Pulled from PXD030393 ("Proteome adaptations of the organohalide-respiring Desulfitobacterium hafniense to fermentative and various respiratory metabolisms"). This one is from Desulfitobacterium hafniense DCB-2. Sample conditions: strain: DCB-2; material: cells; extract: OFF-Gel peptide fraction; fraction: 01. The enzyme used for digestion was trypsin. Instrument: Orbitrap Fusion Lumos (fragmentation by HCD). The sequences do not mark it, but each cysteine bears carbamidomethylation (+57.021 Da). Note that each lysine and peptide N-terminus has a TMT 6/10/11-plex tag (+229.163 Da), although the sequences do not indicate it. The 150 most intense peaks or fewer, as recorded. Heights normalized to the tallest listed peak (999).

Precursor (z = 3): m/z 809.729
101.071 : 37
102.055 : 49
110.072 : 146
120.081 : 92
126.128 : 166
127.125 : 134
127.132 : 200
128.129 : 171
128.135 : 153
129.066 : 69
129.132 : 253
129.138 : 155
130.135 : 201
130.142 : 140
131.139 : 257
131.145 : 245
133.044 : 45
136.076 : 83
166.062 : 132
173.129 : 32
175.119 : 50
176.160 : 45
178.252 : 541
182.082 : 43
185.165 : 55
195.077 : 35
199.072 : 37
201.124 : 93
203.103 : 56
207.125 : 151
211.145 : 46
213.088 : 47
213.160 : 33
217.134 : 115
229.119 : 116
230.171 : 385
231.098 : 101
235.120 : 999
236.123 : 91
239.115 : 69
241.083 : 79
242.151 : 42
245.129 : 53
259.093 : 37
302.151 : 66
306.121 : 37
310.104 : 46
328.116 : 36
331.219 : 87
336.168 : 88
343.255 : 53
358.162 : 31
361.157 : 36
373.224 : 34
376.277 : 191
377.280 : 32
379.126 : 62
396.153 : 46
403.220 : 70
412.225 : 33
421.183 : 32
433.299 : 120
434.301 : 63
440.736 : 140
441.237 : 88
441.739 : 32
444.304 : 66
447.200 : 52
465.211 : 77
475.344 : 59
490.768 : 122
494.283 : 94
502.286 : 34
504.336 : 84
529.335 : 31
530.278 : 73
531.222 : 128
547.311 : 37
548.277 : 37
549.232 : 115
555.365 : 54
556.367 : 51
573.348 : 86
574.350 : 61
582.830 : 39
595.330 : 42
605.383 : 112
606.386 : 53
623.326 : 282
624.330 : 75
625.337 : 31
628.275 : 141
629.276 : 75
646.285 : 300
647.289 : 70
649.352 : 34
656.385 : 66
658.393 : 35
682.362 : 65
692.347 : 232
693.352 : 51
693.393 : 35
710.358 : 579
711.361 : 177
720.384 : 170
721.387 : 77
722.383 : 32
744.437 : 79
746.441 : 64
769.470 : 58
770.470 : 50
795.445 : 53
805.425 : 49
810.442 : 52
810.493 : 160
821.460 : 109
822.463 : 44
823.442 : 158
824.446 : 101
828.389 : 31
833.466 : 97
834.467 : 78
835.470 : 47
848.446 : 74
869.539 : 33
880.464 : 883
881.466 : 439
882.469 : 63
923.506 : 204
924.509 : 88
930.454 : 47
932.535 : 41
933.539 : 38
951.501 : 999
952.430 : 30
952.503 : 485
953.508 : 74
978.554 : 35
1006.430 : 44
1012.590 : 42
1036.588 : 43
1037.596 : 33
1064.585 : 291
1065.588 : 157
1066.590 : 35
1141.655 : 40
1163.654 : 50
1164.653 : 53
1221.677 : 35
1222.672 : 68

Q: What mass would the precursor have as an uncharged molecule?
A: 2426.165 Da, from (m/z − 1.00728) × 3.

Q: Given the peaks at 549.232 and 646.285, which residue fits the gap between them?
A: With a residue mass of 97.053, proline (P) matches the gap of 97.053.

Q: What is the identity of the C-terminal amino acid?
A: That is tyrosine (Y).

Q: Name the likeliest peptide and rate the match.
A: TYESLGAIVEECSLPHTEY
Assignment confidence: very strong

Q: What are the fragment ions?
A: 101.071 -> internal GA-CO; 102.055 -> imm. E; 110.072 -> imm. H; 126.128 -> reporter ion; 127.125 -> reporter ion; 127.132 -> reporter ion; 128.129 -> reporter ion; 128.135 -> reporter ion; 129.066 -> internal GA; 129.132 -> reporter ion; 129.138 -> reporter ion; 130.135 -> reporter ion; 130.142 -> reporter ion; 131.139 -> reporter ion; 131.145 -> reporter ion; 133.044 -> imm. C(cam); 136.076 -> imm. Y; 173.129 -> internal SL-CO; 182.082 -> y1; 185.165 -> internal IV-CO; 201.124 -> internal SL; 203.103 -> internal TE-CO; 207.125 -> internal PH-CO; 211.145 -> internal LP; 213.088 -> internal TE-H2O; 213.160 -> internal IV; 229.119 -> internal VE; 230.171 -> intact tag; 231.098 -> internal TE; 235.120 -> internal PH; 236.123 -> internal PH+i; 239.115 -> internal HT; 241.083 -> internal EE-H2O; 242.151 -> internal LGA; 259.093 -> internal EE; 331.219 -> b1; 336.168 -> internal PHT; 358.162 -> internal VEE; 361.157 -> internal CSL; 465.211 -> internal PHTE; 494.283 -> b2; 531.222 -> y4-H2O; 549.232 -> y4; 595.330 -> a3; 623.326 -> b3; 624.330 -> b3+i; 625.337 -> b3+2i; 628.275 -> y5-H2O; 629.276 -> y5-H2O+i; 646.285 -> y5; 647.289 -> y5+i; 682.362 -> a4; 692.347 -> b4-H2O; 693.352 -> b4-H2O+i; 710.358 -> b4; 711.361 -> b4+i; 795.445 -> a5; 805.425 -> b5-H2O; 823.442 -> b5; 824.446 -> b5+i; 828.389 -> y7-H2O; 880.464 -> b6; 881.466 -> b6+i; 882.469 -> b6+2i; 923.506 -> a7; 924.509 -> a7+i; 951.501 -> b7; 952.503 -> b7+i; 953.508 -> b7+2i; 1006.430 -> y8; 1036.588 -> a8; 1037.596 -> a8+i; 1064.585 -> b8; 1065.588 -> b8+i; 1066.590 -> b8+2i; 1163.654 -> b9; 1164.653 -> b9+i

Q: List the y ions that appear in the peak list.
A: y1, y4, y5 and y8.

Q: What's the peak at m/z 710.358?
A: The ion observed at m/z 710.358 is b4. It represents the first 4 residues (TYES), charge 1+.

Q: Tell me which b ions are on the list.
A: b1, b2, b3, b4, b5, b6, b7, b8 and b9.